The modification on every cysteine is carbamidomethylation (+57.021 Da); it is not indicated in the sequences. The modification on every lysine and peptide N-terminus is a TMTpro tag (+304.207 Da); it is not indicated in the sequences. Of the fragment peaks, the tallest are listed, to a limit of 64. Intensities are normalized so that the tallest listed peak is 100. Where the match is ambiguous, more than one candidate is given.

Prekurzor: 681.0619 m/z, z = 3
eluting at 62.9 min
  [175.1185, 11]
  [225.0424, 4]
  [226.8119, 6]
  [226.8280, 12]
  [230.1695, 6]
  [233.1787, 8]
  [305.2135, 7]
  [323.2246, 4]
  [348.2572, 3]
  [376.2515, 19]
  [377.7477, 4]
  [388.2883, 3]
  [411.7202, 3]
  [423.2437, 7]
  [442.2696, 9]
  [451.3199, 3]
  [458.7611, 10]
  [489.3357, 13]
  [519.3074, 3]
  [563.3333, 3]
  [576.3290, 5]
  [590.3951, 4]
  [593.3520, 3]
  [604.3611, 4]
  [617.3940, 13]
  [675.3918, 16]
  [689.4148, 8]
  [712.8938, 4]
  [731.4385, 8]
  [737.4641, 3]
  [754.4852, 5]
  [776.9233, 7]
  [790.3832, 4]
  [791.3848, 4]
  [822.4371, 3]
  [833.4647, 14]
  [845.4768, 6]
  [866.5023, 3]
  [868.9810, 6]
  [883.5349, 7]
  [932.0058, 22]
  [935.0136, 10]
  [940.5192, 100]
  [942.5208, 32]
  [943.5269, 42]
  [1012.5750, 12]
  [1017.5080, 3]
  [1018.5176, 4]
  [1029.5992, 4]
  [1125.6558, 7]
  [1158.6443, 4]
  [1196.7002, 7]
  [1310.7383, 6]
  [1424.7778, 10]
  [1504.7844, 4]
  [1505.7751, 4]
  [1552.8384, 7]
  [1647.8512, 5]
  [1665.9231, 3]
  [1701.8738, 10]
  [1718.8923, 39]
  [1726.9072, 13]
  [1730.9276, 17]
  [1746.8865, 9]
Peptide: ALQNNAIEEFKR
Estimated confidence: almost certain
Mods: only the fixed ones; Theoretical neutral mass: 2040.1613 Da; Mass error: +1.2 ppm; Share of listed intensity explained: 34%; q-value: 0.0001; Stretches of unproven order: F10-K11
Annotated peaks: 175.1185 -> y1, 754.4852 -> y3, 377.7477 -> y3 2+, 883.5349 -> y4, 442.2696 -> y4 2+, 1012.5750 -> y5, 1125.6558 -> y6, 563.3333 -> y6 2+, 1196.7002 -> y7, 1310.7383 -> y8, 1424.7778 -> y9, 712.8938 -> y9 2+, 1552.8384 -> y10, 776.9233 -> y10 2+, 1665.9231 -> y11, 833.4647 -> y11 2+, 376.2515 -> b1, 489.3357 -> b2, 617.3940 -> b3, 731.4385 -> b4, 845.4768 -> b5, 1029.5992 -> b7, 1158.6443 -> b8, 590.3951 -> y2-NH3, 737.4641 -> y3-NH3, 866.5023 -> y4-NH3, 348.2572 -> a1, 675.3918 -> precursor-NH3 3+, 305.2135 -> cleaved tag
Apparently also in the isolation window: LGEAM[Oxidation]QAVQFGNPAER (3+), giving 604.3611 -> b3, 790.3832 -> y7, 822.4371 -> b5, 1017.5080 -> y9

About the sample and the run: Proteolytic enzyme: trypsin. Acquisition instrument: Orbitrap Fusion Lumos.